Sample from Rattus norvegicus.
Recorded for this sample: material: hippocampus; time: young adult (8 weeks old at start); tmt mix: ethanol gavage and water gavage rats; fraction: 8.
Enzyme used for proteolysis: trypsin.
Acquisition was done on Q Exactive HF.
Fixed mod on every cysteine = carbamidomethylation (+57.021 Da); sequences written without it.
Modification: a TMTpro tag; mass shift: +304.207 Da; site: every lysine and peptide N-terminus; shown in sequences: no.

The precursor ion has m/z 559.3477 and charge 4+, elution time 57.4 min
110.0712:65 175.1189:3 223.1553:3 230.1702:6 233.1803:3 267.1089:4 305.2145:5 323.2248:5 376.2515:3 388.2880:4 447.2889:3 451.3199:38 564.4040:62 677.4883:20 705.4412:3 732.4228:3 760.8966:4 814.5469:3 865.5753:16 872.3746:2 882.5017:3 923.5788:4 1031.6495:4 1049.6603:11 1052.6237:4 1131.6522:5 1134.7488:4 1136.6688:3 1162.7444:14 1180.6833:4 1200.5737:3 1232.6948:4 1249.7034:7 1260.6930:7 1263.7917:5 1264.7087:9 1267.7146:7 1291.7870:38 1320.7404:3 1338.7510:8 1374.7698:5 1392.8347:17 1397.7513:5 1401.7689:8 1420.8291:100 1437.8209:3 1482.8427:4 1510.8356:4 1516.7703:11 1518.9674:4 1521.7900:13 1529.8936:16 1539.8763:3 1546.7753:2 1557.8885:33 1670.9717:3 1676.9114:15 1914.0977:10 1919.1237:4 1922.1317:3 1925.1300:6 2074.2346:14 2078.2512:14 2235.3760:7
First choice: QKPSLEEHIIK (99%)
Formula: C83[13C]21H175N19[15N]6O27
Calculated mass: 2233.3616 Da
Precursor mass error: +0.0 ppm
Explained intensity: 65%
Bond coverage: 8 of 10
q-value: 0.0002
Protein: Kinectin 1 (Ktn1, A0A8I6A4W2)
Organism: Rattus norvegicus
Neutral mass: 2233.362 Da
Ion assignments:
- 110.0712: Imm-H
- 267.1089: internal EH
- 305.2145: intact tag
- 451.3199: y1
- 564.4040: y2
- 677.4883: y3
- 814.5469: y4
- 865.5753: b2
- 1031.6495: b4-H2O
- 1049.6603: b4
- 1134.7488: a5
- 1162.7444: b5
- 1263.7917: a6
- 1291.7870: b6
- 1392.8347: a7
- 1420.8291: b7
- 1529.8936: a8
- 1539.8763: b8-H2O
- 1557.8885: b8
- 1670.9717: b9